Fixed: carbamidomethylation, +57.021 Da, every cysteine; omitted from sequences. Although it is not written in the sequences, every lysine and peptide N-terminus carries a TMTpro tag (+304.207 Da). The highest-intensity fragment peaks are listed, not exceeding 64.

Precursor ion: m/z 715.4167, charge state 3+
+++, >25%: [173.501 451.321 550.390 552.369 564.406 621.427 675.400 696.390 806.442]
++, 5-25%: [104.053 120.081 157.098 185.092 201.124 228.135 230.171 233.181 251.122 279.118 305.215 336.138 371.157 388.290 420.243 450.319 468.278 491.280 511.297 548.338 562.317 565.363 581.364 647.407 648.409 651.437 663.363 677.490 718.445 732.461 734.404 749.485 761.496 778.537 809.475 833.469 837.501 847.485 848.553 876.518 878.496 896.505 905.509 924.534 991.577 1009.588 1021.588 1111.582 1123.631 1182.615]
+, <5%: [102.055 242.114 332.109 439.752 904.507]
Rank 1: YLDLSLNPSGEVTK (high)
PTMs: only the fixed ones; Formula: C84[13C]14H160N18[15N]4O30; Monoisotopic mass: 2143.2022 Da; Backbone bonds with an ion: 12 of 13; Protein: CD166 antigen (Alcam, Q61490); Location: 331-344; Taxon: Mus musculus; Observed mass: 2143.228 Da
Assignments: 102.06 -> imm. E; 242.11 -> internal PSG; 305.22 -> tag ion; 371.16 -> internal PSGE; 451.32 -> y1+; 468.28 -> b1+; 511.30 -> y7++; 552.37 -> y2+; 581.36 -> b2+; 651.44 -> y3+; 696.39 -> b3+; 809.48 -> b4+; 837.50 -> y5+; 878.50 -> b5-H2O+; 896.51 -> b5+; 924.53 -> y6+; 991.58 -> b6-H2O+; 1009.59 -> b6+; 1021.59 -> y7+; 1123.63 -> b7+

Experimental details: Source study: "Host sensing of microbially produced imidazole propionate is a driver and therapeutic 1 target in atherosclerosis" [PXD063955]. The biological material was derived from Mus musculus. For digestion, trypsin was used. The mass spectrometer used was Orbitrap Fusion, with HCD as the fragmentation method.